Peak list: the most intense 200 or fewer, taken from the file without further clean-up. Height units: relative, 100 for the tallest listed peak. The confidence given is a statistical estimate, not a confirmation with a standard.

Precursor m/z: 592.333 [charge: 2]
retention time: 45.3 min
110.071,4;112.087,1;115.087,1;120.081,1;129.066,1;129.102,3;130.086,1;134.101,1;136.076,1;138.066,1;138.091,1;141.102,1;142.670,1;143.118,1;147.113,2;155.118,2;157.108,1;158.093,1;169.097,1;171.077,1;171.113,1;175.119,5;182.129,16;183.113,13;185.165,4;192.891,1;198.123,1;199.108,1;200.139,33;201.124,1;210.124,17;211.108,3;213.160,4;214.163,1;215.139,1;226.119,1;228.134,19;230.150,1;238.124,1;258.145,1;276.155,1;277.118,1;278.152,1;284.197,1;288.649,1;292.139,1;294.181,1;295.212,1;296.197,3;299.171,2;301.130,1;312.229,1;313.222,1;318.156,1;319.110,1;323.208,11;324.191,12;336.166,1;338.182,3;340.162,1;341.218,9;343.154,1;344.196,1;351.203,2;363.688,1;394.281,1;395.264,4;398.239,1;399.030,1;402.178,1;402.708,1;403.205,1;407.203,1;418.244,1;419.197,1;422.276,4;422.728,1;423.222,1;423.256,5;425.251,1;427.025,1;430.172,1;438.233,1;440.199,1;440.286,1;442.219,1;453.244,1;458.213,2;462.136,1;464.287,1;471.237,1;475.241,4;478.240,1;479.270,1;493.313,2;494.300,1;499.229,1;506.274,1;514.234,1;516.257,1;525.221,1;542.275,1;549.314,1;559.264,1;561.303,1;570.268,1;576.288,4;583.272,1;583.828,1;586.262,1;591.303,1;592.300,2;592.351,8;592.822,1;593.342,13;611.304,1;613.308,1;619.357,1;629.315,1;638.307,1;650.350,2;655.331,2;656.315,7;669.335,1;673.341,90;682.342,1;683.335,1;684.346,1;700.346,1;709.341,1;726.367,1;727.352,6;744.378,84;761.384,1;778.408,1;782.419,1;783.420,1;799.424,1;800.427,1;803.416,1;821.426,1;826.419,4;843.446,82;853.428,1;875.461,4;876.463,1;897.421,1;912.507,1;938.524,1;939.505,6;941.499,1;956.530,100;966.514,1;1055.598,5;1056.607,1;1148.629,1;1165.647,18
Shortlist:
  QVIVAPTHYR: 99%
Chemical formula: C54H86N16O14 | Cleavages seen: 9 of 9 | Observed mass: 1182.651 Da | Cleavage: one end was not made by the enzyme
Peak assignments:
110.071  imm(H)
112.087  imm(R-NH3)
136.076  imm(Y)
141.102  AP-CO internal
143.118  VA-CO internal
157.108  y1-H2O
158.093  y1-NH3
169.097  AP internal
171.113  VA internal
175.119  y1
185.165  VI-CO internal
199.108  PT internal
200.139  a2
210.124  b2-H2O
211.108  b2-NH3
213.160  VI internal
214.163  VI internal isotope
228.134  b2
284.197  IVA internal
301.130  HY internal
312.229  VIV internal
313.222  a3
318.156  PTH-H2O internal
323.208  b3-H2O
324.191  b3-NH3
336.166  PTH internal
338.182  y2
341.218  b3
363.688  y6-H2O++
402.178  THY internal
407.203  APTH internal
422.276  b4-H2O
423.256  b4-NH3
440.286  b4
458.213  y3-NH3
475.241  y3
493.313  b5-H2O
494.300  b5-NH3
499.229  PTHY internal
559.264  y4-NH3
576.288  y4
655.331  y5-H2O
656.315  y5-NH3
673.341  y5
726.367  y6-H2O
727.352  y6-NH3
744.378  y6
826.419  y7-NH3
843.446  y7
938.524  y8-H2O
939.505  y8-NH3
956.530  y8
1055.598  y9
1056.607  y9 isotope

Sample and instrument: Protein digestion was performed with trypsin. These spectra were measured on Orbitrap Exploris 480.